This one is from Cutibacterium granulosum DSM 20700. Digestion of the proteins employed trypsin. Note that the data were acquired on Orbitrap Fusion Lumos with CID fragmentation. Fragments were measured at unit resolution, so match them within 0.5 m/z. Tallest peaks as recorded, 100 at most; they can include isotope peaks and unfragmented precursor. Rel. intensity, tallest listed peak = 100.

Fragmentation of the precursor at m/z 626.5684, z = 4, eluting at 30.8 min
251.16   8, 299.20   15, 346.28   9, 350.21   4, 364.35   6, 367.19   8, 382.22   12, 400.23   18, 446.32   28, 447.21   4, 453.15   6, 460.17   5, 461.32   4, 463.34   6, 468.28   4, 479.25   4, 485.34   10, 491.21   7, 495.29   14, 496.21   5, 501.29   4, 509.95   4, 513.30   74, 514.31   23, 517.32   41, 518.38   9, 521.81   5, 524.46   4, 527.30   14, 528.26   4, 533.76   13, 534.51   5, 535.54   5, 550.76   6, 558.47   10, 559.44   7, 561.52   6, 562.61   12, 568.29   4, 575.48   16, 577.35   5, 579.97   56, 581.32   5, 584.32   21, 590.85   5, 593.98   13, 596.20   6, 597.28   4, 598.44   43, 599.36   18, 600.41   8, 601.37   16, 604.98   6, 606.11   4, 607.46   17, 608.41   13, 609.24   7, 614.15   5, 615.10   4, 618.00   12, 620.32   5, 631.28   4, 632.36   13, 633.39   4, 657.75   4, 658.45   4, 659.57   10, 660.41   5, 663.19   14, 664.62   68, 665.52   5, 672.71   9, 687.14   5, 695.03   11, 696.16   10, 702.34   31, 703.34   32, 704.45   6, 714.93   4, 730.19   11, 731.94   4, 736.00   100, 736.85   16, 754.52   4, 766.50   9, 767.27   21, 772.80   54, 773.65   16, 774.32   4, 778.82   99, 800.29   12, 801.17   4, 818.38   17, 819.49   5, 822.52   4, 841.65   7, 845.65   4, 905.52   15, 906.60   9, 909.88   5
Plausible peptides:
#1 AVQTLTAHGVHAAFGHSDADAGITR (99%)
Mods: none
Theoretical neutral mass: 2502.2364 Da
Mass error: +3.2 ppm
Matched intensity: 51%
Bond coverage: 13 of 24
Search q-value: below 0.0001
Neutral mass: 2502.244 Da
Order not fixed by the main ion series: A1-V2, T6-H8, G9-H11, A13-H16, G22-R25
Annotated peaks:
| m/z | ion |
|---|---|
| 736.00 | y22^3+ |
| 778.82 | y23^3+ |
| 513.30 | b5 |
| 664.62 | y20^3+ |
| 517.32 | y5 |
| 703.34 | y7 |
| 702.34 | y21^3+ |
| 446.32 | y4 |
| 514.31 | b5 13C |
| 400.23 | b4 |
| 818.38 | y8 |
| 905.52 | y9 |
| 299.20 | b3 |
| 495.29 | b5-H2O |
| 632.36 | y6 |
| 593.98 | b12^2+ |
| 382.22 | b4-H2O |
| 695.03 | y14^2+ |
| 485.34 | a5 |
| 659.57 | y13^2+ |
| 558.47 | b11^2+ |
| 906.60 | y9 13C |
| 518.38 | y5 13C |
| 704.45 | y7 13C |
| 496.21 | b5-H2O 13C |
| 819.49 | y8 13C |
| 822.52 | b8 |
| 447.21 | y4 13C |
| 633.39 | y6 13C |